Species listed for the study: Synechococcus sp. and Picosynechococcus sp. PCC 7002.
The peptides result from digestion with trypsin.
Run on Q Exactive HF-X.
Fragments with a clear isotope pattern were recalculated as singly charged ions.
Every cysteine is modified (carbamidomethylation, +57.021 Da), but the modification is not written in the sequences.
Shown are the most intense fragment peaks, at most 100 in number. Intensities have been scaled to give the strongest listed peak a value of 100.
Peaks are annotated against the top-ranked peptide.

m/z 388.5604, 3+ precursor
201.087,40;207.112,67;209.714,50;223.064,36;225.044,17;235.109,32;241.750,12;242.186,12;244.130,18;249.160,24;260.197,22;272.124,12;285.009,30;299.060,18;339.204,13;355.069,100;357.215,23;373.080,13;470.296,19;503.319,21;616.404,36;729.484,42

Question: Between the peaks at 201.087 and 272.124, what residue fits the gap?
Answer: The interval measures 71.037 and matches alanine (A), residue mass 71.037.

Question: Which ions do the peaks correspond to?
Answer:
y2 +LK 260.20
y4 +DK 503.32
y5 +L 616.40
y6 +L 729.48
b2 +AE 201.09
b3 +A 272.12
y2-H2O 242.19
a3 244.13
internal LDK 357.22
internal LLDK 470.30

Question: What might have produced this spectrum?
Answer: AEAYLLDKLK
Confidence in the match: 99%

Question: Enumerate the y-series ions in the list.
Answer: y2, y4, y5 and y6.